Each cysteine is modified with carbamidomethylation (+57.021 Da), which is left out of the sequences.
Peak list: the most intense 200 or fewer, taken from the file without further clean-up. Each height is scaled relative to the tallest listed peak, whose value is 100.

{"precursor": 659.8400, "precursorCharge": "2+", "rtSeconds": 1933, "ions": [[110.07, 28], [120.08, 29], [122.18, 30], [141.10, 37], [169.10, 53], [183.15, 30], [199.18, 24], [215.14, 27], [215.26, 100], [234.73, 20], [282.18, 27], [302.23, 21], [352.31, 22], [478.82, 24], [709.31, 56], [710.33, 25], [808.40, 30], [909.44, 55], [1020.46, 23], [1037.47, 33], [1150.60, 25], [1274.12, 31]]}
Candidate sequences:
- APIQTVGENFSR - 0.90
Chemical formula: C57H91N17O19 | Precursor mass error: -1.7 ppm | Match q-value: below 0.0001 | Observed mass: 1317.665 Da | Order taken from the database: A1-P2, G7-R12
Peak identities:
m/z 120.08: imm(F)
m/z 141.10: a2
m/z 169.10: b2
m/z 282.18: b3
m/z 709.31: y6
m/z 808.40: y7
m/z 909.44: y8
m/z 1020.46: y9-NH3
m/z 1150.60: y10

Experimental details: Taxon: Mycobacterium tuberculosis. The sample: material: cells; medium: Middlebrook 7H9 with OADC; extract: whole-cell lysate, in-gel trypsin digest. Digested with trypsin. Source instrument: Q Exactive.